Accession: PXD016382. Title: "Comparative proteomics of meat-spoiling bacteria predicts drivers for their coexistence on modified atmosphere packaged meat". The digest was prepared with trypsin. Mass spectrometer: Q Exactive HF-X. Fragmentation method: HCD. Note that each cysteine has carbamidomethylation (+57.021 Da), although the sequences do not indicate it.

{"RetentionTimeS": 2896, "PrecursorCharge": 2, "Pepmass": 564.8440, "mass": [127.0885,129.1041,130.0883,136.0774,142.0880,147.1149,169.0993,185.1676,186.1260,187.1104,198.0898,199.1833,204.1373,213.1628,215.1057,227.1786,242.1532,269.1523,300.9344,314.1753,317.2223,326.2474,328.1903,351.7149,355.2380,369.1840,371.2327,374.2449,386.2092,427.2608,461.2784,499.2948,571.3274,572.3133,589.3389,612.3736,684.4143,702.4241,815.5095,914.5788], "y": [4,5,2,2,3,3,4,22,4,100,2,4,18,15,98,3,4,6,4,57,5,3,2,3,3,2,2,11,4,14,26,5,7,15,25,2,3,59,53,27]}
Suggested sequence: DVVLLQSGIGK (secure)
Modified residues: none
Molecular formula: C50H89N13O16
Error: +16.3 ppm
Explained intensity: 94%
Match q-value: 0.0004
Protein match: 5'-methylthioadenosine/S-adenosylhomocysteine nucleosidase (mtnN, A0A1D2L038)
Organism: Brochothrix thermosphacta
Precursor neutral mass: 1127.673 Da
Peak assignments:
- y1-H2O, 129.1041
- y1-NH3, 130.0883
- y1, 147.1149
- internal VL-CO, 185.1676
- y2-H2O, 186.1260
- a2, 187.1104
- internal LL-CO, 199.1833
- y2, 204.1373
- internal VL, 213.1628
- b2, 215.1057
- internal LL, 227.1786
- internal LQ, 242.1532
- b3, 314.1753
- y3, 317.2223
- internal VLL, 326.2474
- y7++, 351.7149
- internal LLQ, 355.2380
- y4, 374.2449
- internal LQSG, 386.2092
- b4, 427.2608
- y5, 461.2784
- y6-H2O, 571.3274
- y6-NH3, 572.3133
- y6, 589.3389
- y7-H2O, 684.4143
- y7, 702.4241
- y8, 815.5095
- y9, 914.5788